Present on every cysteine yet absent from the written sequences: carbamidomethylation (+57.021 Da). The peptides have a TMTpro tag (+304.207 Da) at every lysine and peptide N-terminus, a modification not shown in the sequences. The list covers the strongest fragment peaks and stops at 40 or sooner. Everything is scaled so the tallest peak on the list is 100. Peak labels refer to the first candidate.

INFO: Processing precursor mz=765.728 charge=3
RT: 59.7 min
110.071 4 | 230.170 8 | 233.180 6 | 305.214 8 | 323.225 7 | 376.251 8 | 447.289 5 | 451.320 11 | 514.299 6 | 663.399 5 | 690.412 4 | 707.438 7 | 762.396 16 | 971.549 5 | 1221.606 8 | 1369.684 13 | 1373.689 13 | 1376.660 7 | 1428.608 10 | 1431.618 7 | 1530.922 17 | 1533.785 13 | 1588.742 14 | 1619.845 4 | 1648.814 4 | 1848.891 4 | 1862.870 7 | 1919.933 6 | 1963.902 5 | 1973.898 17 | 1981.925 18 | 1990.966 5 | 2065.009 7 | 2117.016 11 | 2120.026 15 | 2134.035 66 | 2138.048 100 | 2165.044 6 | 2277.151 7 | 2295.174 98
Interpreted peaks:
mz,ion
451.32,y1 +K
707.44,y3 +QQ
1221.61,y7
1533.79,y10 +VNV
1648.81,y11 +D
1848.89,y13 +AE
1919.93,y14 +A
376.25,b1 +A
447.29,b2 +A
762.40,b5 +AED
1588.74,b12
690.41,y3-NH3
2295.17,p
305.21,tag ion
ID: AAAEDVNVTFEDQQK with a sodium ion in place of a proton (+21.982 Da); the site is not settled
Reliability: 90%

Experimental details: The biological source of the sample is Rattus norvegicus. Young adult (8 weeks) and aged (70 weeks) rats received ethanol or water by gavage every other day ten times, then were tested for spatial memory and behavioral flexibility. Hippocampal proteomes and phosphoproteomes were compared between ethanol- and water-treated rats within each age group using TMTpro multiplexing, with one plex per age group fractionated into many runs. Sample details: material: hippocampus; time: aged (70 weeks old at start); tmt mix: ethanol gavage and water gavage rats; fraction: 14. The peptides result from digestion with trypsin. The mass spectrometer used for acquisition was Q Exactive HF.